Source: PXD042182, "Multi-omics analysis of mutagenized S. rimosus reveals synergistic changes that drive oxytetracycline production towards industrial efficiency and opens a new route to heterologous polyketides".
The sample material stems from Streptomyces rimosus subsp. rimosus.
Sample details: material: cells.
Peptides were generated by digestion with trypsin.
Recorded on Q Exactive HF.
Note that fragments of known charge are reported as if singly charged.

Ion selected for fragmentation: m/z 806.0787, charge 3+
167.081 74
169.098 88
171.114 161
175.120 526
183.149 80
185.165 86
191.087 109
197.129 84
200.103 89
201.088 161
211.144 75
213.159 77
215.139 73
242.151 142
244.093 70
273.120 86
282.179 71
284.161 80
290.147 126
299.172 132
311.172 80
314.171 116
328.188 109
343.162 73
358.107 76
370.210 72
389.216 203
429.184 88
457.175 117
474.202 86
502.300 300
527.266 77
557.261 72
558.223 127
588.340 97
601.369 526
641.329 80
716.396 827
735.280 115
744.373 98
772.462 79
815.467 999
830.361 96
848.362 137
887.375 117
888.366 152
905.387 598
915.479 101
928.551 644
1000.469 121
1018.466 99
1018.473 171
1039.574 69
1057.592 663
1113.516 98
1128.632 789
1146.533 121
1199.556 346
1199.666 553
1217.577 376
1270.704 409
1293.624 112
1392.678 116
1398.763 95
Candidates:
- QMDVTC[Carbamidomethyl]IGLQAAAELVDVLVDR | 0.99
Modifications: carbamidomethylation on C6
Elemental formula: C102H174N28O35S2
Theoretical neutral mass: 2415.2138 Da
Share of listed intensity explained: 84%
Backbone bonds with an ion: 17 of 21
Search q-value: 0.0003
Protein match: DUF7683 domain-containing protein (SRIMR7_05150, A0ABY3YU91)
Taxon: Streptomyces rimosus
What each peak is: internal IG = 171.114, y1 = 175.120, internal LV-28 = 185.165, internal QA = 200.103, internal AE = 201.088, internal LV = 213.159, internal LQ = 242.151, y2-17 = 273.120, y2 = 290.147, internal GLQ = 299.172, internal AEL = 314.171, internal LVD = 328.188, internal AAAE = 343.162, b3-17 = 358.107, internal GLQA = 370.210, y3 = 389.216, b4-17 = 457.175, b4 = 474.202, y4 = 502.300, b5-17 = 558.223, y5 = 601.369, y6 = 716.396, b6 = 735.280, y7 = 815.467, b7-18 = 830.361, b7 = 848.362, b8-18 = 887.375, b8-17 = 888.366, b8 = 905.387, y8 = 928.551, b9-18 = 1000.469, b9 = 1018.473, y9-18 = 1039.574, y9 = 1057.592, y10 = 1128.632, b10 = 1146.533, b11-18 = 1199.556, y11 = 1199.666, b11 = 1217.577, y12 = 1270.704, y13 = 1398.763